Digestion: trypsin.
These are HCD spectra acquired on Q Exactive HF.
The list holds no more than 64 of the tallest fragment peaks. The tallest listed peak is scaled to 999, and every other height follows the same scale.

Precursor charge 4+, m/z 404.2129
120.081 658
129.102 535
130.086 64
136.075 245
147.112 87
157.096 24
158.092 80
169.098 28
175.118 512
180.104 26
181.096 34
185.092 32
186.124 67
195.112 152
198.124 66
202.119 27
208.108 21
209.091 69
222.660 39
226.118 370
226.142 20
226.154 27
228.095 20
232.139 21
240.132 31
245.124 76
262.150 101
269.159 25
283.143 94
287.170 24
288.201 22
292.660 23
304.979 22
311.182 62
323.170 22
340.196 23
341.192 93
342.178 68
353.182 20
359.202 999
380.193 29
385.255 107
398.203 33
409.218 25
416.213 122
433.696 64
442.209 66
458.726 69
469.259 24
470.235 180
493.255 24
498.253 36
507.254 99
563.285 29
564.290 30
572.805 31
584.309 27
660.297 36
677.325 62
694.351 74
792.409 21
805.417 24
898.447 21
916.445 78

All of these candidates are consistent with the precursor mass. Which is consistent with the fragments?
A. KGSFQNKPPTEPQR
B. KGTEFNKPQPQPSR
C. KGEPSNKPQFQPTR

B

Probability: 99%
Labelled peaks:
imm(F)	120.081
internal-PS-CO	157.096
y1-NH3	158.092
b2-NH3	169.098
y1	175.118
y3^2+	180.104
internal-PS	185.092
b2	186.124
internal-PQ-CO	198.124
internal-PQ	226.118
internal-KP	226.154
y2-NH3	245.124
y2	262.150
b3-H2O	269.159
b3	287.170
y5^2+	292.660
internal-PQP	323.170
internal-NKP	340.196
y3-H2O	341.192
y3-NH3	342.178
y3	359.202
b4-H2O	398.203
b4	416.213
y8^2+	469.259
y4-NH3	470.235
b9-NH3^2+	507.254
b5	563.285
b10^2+	564.290
y5	584.309
b6-NH3	660.297
b6	677.325
y6-H2O	694.351
y7-NH3	792.409
b7	805.417